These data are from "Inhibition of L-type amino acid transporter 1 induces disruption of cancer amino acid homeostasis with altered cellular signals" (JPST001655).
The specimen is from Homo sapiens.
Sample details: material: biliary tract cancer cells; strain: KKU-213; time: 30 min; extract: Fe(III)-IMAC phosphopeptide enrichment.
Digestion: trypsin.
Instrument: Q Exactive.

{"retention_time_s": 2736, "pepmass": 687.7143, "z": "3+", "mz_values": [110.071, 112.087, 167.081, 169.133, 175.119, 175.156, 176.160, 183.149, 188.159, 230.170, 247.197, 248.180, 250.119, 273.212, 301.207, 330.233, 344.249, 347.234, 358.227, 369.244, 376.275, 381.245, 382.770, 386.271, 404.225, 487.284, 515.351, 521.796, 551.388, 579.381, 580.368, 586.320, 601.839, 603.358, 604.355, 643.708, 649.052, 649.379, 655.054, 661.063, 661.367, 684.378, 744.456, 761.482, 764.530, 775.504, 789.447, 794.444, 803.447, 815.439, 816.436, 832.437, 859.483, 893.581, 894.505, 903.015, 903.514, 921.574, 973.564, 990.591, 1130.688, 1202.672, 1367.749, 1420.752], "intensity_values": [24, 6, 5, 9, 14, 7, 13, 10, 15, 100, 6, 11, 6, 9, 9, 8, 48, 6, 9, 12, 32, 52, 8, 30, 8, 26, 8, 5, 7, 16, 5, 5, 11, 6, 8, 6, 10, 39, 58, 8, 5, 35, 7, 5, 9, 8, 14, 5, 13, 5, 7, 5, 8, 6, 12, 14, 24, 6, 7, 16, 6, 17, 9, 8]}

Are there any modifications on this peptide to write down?
Yes (a TMT 6/10/11-plex tag on the N-terminus, phosphorylation on S7 and a TMT 6/10/11-plex tag on K13).

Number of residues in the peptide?
13 residues.

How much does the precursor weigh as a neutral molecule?
The expression (m/z − 1.00728) × 3 evaluates to 2060.121 Da.

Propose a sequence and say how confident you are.
[TMT6plex]-RPLPVES[Phospho]PDTQRK[TMT6plex]
Confidence in the match: 0.99
Other contenders: none close

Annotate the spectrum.
* 376.275 = y1
* 761.482 = y4
* 381.245 = y4^2
* 973.564 = y6
* 487.284 = y6^2
* 386.271 = b1
* 347.234 = b4^2
* 921.574 = b6
* 515.351 = y2-NH3
* 744.456 = y4-NH3
* 859.483 = y5-NH3
* 521.796 = y7-H3PO4^2
* 586.320 = y8-H3PO4^2
* 1367.749 = y10-H3PO4
* 684.378 = y10-H3PO4^2
* 789.447 = y12-H3PO4^2
* 579.381 = b3-NH3
* 775.504 = b5-NH3
* 990.591 = b7-H3PO4
* 1202.672 = b9-H3PO4
* 601.839 = b9-H3PO4^2
* 794.444 = b12-H3PO4^2
* 893.581 = a6
* 655.054 = precursor-H3PO4^3
* 112.087 = immonium R-NH3
* 230.170 = tag ion